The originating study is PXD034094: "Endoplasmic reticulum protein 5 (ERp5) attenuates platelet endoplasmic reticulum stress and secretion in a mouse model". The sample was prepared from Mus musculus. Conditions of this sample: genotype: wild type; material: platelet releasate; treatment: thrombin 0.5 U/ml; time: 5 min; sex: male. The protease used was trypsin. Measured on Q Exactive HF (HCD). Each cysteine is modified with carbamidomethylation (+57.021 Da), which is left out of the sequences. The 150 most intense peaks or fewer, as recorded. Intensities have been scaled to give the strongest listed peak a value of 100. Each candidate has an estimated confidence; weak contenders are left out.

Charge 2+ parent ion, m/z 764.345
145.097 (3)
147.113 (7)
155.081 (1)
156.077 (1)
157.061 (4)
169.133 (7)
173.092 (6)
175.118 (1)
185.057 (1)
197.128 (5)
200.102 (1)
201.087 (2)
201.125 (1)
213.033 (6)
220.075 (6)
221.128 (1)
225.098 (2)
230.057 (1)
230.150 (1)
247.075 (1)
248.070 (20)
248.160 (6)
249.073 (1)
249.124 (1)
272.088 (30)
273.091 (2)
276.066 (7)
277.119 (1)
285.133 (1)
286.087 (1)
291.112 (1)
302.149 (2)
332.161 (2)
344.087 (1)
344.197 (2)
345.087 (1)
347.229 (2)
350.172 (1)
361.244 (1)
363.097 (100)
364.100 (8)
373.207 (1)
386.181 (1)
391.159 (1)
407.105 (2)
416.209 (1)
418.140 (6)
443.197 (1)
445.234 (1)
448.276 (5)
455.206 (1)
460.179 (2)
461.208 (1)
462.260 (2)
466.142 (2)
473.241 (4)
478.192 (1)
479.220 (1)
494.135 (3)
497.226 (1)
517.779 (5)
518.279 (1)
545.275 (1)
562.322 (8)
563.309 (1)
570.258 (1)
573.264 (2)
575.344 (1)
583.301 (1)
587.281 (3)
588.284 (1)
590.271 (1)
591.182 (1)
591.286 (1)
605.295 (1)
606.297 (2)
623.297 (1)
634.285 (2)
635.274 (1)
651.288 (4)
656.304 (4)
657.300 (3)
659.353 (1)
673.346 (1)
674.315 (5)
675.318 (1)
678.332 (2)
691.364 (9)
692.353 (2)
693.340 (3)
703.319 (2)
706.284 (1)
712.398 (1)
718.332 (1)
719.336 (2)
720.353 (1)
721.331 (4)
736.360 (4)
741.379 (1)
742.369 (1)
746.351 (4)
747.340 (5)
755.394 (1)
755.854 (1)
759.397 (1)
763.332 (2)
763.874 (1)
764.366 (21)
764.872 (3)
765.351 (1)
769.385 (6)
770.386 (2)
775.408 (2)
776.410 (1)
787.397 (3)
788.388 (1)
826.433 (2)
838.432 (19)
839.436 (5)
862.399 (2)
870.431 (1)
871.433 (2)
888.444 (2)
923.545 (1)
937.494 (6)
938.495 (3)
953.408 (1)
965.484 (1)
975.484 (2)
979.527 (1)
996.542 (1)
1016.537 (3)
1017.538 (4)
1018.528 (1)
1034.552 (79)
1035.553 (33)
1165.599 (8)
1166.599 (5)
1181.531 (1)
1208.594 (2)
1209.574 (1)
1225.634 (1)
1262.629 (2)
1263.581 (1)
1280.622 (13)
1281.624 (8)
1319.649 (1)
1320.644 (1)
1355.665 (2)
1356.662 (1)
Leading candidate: SCDMPVFENSITK 99%
Intensity explained: 65%
Cleavages seen: 11 of 12
Order not fixed by the main ion series: S1-C2
Peak labels: {"147.113": "y1", "248.160": "y2", "361.244": "y3", "448.276": "y4", "562.322": "y5", "691.364": "y6", "838.432": "y7", "937.494": "y8", "1034.552": "y9", "517.779": "y9²⁺", "1165.599": "y10", "583.301": "y10²⁺", "1280.622": "y11", "248.070": "b2", "363.097": "b3", "494.135": "b4", "591.182": "b5", "230.150": "y2-H2O", "673.346": "y6-H2O", "1016.537": "y9-H2O", "1017.538": "y9-NH3", "1263.581": "y11-NH3", "230.057": "b2-H2O", "220.075": "a2", "466.142": "a4", "169.133": "int PV-CO", "197.128": "int PV", "201.125": "int SI", "247.075": "int DM", "249.124": "int FE-CO", "276.066": "int CD", "277.119": "int FE", "344.197": "int PVF", "391.159": "int FEN", "407.105": "int CDM", "443.197": "int DMPV", "473.241": "int PVFE", "478.192": "int FENS", "587.281": "int PVFEN", "674.315": "int PVFENS", "249.073": "b2 M+1", "364.100": "b3 M+1", "518.279": "y9²⁺ M+1", "588.284": "int PVFEN M+1", "675.318": "int PVFENS M+1", "839.436": "y7 M+1", "938.495": "y8 M+1", "1035.553": "y9 M+1", "1166.599": "y10 M+1", "1281.624": "y11 M+1"}